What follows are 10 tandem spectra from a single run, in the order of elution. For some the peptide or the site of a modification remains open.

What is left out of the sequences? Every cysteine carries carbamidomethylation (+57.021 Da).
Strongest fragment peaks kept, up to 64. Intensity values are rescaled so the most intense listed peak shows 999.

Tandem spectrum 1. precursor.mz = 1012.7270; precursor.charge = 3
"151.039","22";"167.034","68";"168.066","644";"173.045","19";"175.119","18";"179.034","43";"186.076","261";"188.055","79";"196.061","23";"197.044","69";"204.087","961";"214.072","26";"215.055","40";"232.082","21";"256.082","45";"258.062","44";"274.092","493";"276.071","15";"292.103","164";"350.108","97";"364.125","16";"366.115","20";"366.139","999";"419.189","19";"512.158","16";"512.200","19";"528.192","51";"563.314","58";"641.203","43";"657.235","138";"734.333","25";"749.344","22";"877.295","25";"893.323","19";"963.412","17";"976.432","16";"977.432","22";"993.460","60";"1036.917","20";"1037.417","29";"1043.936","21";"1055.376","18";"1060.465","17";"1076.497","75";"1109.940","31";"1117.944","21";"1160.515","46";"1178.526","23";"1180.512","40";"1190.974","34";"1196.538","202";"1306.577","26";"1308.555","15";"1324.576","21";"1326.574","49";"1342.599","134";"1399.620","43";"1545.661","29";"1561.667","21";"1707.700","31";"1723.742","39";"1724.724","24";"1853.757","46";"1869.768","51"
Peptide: NNSDISSTR carrying about 2043 Da of N-glycan of unsettled composition
Posterior probability: 0.90
Explained peaks:
y(1): 175.119
y(5): 563.314
oxonium HexNAc-2H2O: 168.066
oxonium HexNAc-H2O: 186.076
oxonium HexNAc: 204.087
oxonium NeuAc-H2O: 274.092
oxonium NeuAc: 292.103
oxonium HexHexNAc: 366.139
oxonium Hex2HexNAc: 528.192
oxonium HexHexNAcNeuAc: 657.235
Y0: 993.460
Y1: 1196.538
Y2: 1399.620
Y3: 1561.667
Y4: 1723.742

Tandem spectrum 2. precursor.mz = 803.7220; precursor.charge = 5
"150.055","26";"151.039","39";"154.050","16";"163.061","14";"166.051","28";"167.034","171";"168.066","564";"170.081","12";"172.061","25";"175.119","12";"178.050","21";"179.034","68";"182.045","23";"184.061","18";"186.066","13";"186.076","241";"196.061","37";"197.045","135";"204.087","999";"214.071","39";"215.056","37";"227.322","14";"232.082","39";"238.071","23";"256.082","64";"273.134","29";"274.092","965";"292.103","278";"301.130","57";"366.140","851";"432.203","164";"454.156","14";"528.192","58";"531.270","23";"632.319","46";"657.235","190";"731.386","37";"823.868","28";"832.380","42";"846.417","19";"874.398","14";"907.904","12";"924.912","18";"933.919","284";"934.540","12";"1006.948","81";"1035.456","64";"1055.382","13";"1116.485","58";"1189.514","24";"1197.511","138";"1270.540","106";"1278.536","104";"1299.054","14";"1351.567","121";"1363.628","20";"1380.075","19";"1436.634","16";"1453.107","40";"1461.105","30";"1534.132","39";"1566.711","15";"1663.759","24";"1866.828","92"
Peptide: HYTN(+2350.83)SSQDVTVPCR
Posterior probability: 0.90
Error: +0.3 ppm; Explained intensity: 80%; Bond coverage: 7 of 13
Explained peaks:
y(1): 175.119
y(3): 432.203
y(4): 531.270
y(5): 632.319
y(6): 731.386
y(7): 846.417
y(12): 1363.628
b(2): 301.130
a(2): 273.134
oxonium HexNAc-2H2O: 168.066
oxonium HexNAc-H2O: 186.076
oxonium HexNAc: 204.087
oxonium NeuAc-H2O: 274.092
oxonium NeuAc: 292.103
oxonium HexHexNAc: 366.140
oxonium Hex2HexNAc: 528.192
oxonium HexHexNAcNeuAc: 657.235
Y0 2+: 832.380
Y1 2+: 933.919
Y1+Fuc 2+: 1006.948
Y2 2+: 1035.456
Y3 2+: 1116.485
Y4 2+: 1197.511
Y5 2+: 1278.536
Y0: 1663.759
Y1: 1866.828

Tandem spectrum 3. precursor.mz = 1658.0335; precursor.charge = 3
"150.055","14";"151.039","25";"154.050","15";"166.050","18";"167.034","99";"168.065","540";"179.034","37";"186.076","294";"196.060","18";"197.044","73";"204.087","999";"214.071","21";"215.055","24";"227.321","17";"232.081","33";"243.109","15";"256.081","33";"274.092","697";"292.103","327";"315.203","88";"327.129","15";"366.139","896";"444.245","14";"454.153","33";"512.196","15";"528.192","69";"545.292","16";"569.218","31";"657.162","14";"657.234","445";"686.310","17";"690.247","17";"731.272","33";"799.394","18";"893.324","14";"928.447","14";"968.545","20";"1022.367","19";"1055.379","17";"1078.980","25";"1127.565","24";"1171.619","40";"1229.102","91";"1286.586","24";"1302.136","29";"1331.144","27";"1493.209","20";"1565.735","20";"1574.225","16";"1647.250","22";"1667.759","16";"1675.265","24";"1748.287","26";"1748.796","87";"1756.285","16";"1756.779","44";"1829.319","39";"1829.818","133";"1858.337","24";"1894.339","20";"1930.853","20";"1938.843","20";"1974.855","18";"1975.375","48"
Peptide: ADGTVNQIEGEATPVN(+2715.96)LTEPAK selected as M+2
Posterior probability: 0.90
Explained intensity: 78%; Bond coverage: 6 of 21
Explained peaks:
y(3): 315.203
y(4): 444.245
y(5): 545.292
y(9): 968.545
b(7): 686.310
b(8): 799.394
b(13): 1286.586
b(4)-H2O: 327.129
oxonium HexNAc-2H2O: 168.065
oxonium HexNAc-H2O: 186.076
oxonium HexNAc: 204.087
oxonium NeuAc-H2O: 274.092
oxonium NeuAc: 292.103
oxonium HexHexNAc: 366.139
oxonium HexHexNAcFuc: 512.196
oxonium Hex2HexNAc: 528.192
oxonium HexHexNAcNeuAc: 657.234
Y0 2+: 1127.565
Y1 2+: 1229.102
Y1+Fuc 2+: 1302.136
internal-NQ: 243.109

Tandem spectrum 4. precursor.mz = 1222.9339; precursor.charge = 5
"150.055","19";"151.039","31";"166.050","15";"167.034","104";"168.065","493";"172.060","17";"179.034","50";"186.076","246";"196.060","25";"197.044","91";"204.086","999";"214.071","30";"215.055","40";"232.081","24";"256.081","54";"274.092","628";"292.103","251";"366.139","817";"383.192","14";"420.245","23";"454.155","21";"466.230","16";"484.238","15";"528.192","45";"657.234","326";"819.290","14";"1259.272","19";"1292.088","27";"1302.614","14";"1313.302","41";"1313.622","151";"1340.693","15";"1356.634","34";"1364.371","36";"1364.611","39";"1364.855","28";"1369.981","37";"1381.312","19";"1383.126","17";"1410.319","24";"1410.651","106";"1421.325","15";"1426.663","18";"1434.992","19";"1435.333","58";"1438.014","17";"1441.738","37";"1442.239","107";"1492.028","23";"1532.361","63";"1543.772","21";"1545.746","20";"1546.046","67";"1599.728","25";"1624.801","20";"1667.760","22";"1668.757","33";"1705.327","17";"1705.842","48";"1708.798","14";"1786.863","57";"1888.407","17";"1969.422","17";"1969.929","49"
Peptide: not identified

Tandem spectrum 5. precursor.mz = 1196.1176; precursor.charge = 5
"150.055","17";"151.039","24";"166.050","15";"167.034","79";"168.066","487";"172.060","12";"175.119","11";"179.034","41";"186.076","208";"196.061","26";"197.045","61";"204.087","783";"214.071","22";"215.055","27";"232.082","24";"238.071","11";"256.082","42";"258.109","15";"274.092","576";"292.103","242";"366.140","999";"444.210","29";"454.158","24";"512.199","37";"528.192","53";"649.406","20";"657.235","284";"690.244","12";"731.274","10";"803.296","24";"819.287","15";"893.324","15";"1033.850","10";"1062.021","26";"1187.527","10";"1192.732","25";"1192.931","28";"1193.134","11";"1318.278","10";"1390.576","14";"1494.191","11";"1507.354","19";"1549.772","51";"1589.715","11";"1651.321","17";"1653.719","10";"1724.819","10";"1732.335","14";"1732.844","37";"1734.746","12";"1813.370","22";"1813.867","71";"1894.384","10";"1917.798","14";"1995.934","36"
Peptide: not identified

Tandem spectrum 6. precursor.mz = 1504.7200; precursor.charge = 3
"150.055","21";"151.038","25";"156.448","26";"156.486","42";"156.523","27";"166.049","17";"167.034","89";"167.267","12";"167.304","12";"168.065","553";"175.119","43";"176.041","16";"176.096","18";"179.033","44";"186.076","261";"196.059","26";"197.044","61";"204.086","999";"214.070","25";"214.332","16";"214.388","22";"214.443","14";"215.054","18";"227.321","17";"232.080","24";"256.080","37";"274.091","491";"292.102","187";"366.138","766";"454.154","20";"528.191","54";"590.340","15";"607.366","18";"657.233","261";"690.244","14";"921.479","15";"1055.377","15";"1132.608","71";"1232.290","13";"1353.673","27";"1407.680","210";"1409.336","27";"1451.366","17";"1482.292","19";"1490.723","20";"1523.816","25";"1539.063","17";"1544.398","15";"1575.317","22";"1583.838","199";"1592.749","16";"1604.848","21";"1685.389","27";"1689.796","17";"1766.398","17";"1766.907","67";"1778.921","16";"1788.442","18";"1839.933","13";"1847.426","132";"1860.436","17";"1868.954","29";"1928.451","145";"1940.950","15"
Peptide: unknown

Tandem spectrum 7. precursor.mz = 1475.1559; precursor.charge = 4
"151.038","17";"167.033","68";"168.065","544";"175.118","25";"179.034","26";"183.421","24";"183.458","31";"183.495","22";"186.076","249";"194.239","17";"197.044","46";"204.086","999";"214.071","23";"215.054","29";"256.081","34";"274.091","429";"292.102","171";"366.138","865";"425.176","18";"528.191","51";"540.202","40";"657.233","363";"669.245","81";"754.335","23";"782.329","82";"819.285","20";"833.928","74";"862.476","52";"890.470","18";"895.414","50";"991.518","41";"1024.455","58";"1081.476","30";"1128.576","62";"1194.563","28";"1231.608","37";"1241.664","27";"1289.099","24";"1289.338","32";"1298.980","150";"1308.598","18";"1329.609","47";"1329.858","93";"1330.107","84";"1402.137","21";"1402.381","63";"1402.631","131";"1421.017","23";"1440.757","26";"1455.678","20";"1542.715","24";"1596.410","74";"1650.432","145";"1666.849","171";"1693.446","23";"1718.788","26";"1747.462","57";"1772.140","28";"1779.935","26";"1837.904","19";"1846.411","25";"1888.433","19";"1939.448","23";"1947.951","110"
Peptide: ADTHDEILEGLNFN(+2204.77)LTEIPEAQIHEGFQELLR selected as M+1
Posterior probability: 0.90
Explained intensity: 76%; Bond coverage: 18 of 31
Explained peaks:
y(1): 175.118
y(7): 862.476
y(8): 991.518
y(9): 1128.576
y(10): 1241.664
y(12): 1440.757
y(14): 1666.849
y(14) 2+: 833.928
y(15): 1779.935
y(15) 2+: 890.470
b(4): 425.176
b(5): 540.202
b(6): 669.245
b(7): 782.329
b(8): 895.414
b(9): 1024.455
b(10): 1081.476
b(11): 1194.563
b(12): 1308.598
b(13): 1455.678
a(7): 754.335
oxonium HexNAc-2H2O: 168.065
oxonium HexNAc-H2O: 186.076
oxonium HexNAc: 204.086
oxonium NeuAc-H2O: 274.091
oxonium NeuAc: 292.102
oxonium HexHexNAc: 366.138
oxonium Hex2HexNAc: 528.191
oxonium HexHexNAcNeuAc: 657.233
Y0 2+: 1846.411
Y1 2+: 1947.951

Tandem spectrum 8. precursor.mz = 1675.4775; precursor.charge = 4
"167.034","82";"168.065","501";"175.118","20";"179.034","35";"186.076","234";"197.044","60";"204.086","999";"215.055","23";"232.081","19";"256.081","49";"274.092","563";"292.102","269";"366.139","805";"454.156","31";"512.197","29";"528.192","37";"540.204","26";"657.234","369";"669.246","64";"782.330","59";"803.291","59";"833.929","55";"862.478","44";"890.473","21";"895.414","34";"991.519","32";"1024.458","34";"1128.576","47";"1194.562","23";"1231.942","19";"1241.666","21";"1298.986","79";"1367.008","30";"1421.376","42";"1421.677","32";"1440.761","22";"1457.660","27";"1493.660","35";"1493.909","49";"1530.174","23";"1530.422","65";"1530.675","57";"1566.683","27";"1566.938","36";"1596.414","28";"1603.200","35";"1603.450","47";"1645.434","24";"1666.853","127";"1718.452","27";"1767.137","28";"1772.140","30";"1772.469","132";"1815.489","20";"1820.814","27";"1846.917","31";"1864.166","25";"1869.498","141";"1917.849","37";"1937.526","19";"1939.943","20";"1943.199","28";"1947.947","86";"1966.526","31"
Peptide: unknown

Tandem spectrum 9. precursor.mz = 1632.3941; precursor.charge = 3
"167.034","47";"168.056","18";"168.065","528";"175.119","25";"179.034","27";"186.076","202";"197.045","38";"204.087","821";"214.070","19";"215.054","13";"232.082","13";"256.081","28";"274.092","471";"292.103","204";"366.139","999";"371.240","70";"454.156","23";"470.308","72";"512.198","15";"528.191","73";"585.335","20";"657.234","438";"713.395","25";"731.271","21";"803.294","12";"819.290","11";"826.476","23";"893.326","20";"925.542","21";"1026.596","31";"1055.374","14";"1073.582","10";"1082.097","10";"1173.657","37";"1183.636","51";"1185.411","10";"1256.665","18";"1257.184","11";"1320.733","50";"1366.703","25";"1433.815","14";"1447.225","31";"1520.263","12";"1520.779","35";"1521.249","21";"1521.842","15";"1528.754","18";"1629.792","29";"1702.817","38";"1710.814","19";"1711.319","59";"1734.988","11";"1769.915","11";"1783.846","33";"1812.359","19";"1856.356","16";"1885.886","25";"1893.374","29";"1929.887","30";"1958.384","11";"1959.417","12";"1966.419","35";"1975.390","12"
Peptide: VSNQTLSLFFTVLQDVPVR with an N-glycan of about 2732 Da, composition not settled
Posterior probability: 0.90
Explained peaks:
y(1): 175.119
y(3): 371.240
y(4): 470.308
y(5): 585.335
y(6): 713.395
y(7): 826.476
y(8): 925.542
y(9): 1026.596
y(10): 1173.657
y(11): 1320.733
y(12): 1433.815
y(15): 1734.988
oxonium HexNAc-2H2O: 168.065
oxonium HexNAc-H2O: 186.076
oxonium HexNAc: 204.087
oxonium NeuAc-H2O: 274.092
oxonium NeuAc: 292.103
oxonium HexHexNAc: 366.139
oxonium Hex2HexNAc: 528.191
oxonium HexHexNAcNeuAc: 657.234
Y0 2+: 1082.097
Y1 2+: 1183.636
Y4 2+: 1447.225

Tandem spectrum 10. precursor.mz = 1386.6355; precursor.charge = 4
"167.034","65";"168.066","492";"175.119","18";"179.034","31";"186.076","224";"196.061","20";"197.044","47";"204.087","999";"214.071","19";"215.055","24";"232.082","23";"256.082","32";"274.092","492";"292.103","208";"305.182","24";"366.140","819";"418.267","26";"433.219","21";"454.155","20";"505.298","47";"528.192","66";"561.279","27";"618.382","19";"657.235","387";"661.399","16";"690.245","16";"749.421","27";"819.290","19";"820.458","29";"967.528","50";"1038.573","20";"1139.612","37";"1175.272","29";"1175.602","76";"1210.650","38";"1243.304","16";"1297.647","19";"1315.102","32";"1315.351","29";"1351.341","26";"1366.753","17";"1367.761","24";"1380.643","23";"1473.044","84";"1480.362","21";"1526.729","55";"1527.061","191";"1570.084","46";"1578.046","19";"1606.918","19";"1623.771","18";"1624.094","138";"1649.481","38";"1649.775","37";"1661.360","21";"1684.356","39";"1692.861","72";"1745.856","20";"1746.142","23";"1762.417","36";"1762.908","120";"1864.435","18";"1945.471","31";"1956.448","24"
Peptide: QLAHQSN(+2360.86)STNIFFSPVSIATAFAMLSLGTK selected as M+1
Posterior probability: 0.90
Explained intensity: 72%; Bond coverage: 10 of 29
Explained peaks:
y(3): 305.182
y(4): 418.267
y(5): 505.298
y(6): 618.382
y(7): 749.421
y(8): 820.458
y(9): 967.528
y(10): 1038.573
y(11): 1139.612
y(12): 1210.650
b(4)-NH3: 433.219
b(5)-NH3: 561.279
oxonium HexNAc-2H2O: 168.066
oxonium HexNAc-H2O: 186.076
oxonium HexNAc: 204.087
oxonium NeuAc-H2O: 274.092
oxonium NeuAc: 292.103
oxonium HexHexNAc: 366.140
oxonium Hex2HexNAc: 528.192
oxonium HexHexNAcNeuAc: 657.235
Y1 2+: 1692.861
Y4 2+: 1956.448

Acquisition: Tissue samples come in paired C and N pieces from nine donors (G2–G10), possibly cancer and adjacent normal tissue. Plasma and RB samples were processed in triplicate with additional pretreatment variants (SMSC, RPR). Experimental condition: material: plasma. The protein sample was treated with trypsin for digestion. Fragmentation was carried out by HCD.